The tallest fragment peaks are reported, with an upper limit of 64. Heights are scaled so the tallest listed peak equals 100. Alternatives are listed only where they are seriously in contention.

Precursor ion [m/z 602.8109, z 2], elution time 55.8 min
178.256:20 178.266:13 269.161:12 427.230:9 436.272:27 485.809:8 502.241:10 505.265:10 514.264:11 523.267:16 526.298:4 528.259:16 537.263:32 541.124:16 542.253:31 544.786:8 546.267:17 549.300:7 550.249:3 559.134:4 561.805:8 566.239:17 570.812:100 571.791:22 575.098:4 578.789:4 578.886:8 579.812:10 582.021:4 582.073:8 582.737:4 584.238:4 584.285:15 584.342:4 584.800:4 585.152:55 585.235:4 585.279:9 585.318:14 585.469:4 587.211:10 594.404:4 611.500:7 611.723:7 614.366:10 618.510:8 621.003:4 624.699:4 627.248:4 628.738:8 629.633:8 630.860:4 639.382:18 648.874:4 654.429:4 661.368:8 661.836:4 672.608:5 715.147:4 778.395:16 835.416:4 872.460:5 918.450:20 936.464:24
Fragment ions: y2 +HL 269.161 | y4 +GT 427.230 | y5 +V 526.298 | y6 +I 639.382 | b4 566.239 | b6 +IV 778.395 | b7 +G 835.416 | b8 +T 936.464 | b9++ +H 537.263 | b4-CH4SO 502.241 | b8-CH4SO 872.460 | b8-H2O 918.450 | b9-H2O++ 528.259 | prec-CH4SO++ 570.812
Best candidate: RM(ox)FDIVGTHL
Estimated confidence: 99%
Close rivals: -
Elemental formula: C53H85N15O15S | Calculated monoisotopic mass: 1203.6070 Da | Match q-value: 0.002 | Protein: Death effector domain-containing protein (DEDD, O75618) | Residues: 28-37 | Organism: Homo sapiens | Measured neutral mass: 1203.607 Da

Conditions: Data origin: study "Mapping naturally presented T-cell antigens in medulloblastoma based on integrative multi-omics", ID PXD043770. This one is from Homo sapiens. Experimental condition: material: brain tumor tissue; clinical group: medulloblastoma; extract: HLA class I immunoprecipitation (W6/32). The peptides under study were measured in the absence of a protease digestion step. Fragment spectra were generated by CID and measured on Orbitrap Fusion Lumos.